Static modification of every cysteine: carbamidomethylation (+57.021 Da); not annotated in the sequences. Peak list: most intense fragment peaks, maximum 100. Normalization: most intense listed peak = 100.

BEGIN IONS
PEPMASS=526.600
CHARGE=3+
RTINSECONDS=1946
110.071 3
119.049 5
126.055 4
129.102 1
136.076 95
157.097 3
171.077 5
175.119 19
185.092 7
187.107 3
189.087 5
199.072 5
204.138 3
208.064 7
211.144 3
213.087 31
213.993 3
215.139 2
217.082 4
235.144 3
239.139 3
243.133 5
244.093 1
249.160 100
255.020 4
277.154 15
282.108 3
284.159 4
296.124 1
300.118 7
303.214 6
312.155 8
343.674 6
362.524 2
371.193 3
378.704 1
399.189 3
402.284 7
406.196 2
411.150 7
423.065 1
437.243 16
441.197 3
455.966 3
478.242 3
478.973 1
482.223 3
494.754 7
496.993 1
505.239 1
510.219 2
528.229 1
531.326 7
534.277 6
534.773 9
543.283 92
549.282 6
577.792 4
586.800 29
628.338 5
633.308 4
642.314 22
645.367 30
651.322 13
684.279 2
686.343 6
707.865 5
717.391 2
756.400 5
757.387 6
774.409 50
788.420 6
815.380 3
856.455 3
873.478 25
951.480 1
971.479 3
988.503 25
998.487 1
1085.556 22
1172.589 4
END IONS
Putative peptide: YIESPDVENEVKR
Confidence: 99%
Modifications: none | Matched intensity: 86% | Neutral mass: 1576.778 Da | Order taken from the database: none
Fragment matches:
* 175.119 = y1
* 303.214 = y2
* 402.284 = y3
* 531.326 = y4
* 645.367 = y5
* 774.409 = y6
* 873.478 = y7
* 437.243 = y7^2
* 988.503 = y8
* 494.754 = y8^2
* 1085.556 = y9
* 543.283 = y9^2
* 1172.589 = y10
* 586.800 = y10^2
* 651.322 = y11^2
* 707.865 = y12^2
* 277.154 = b2
* 406.196 = b3
* 628.338 = y5-NH3
* 756.400 = y6-H2O
* 757.387 = y6-NH3
* 378.704 = y6-H2O^2
* 856.455 = y7-NH3
* 971.479 = y8-NH3
* 534.277 = y9-H2O^2
* 534.773 = y9-NH3^2
* 577.792 = y10-H2O^2
* 642.314 = y11-H2O^2
* 249.160 = a2
* 157.097 = int SP-CO
* 185.092 = int SP
* 189.087 = int ES-CO
* 199.072 = int ES-H2O
* 213.087 = int PD
* 215.139 = int IE-CO
* 217.082 = int ES
* 243.133 = int IE
* 244.093 = int EN
* 282.108 = int SPD-H2O
* 300.118 = int SPD
* 312.155 = int PDV
* 399.189 = int SPDV
* 441.197 = int PDVE
* 684.279 = int PDVENE
* 136.076 = immonium Y

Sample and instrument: The sample was prepared from Homo sapiens. For these spectra the fragmentation method was HCD.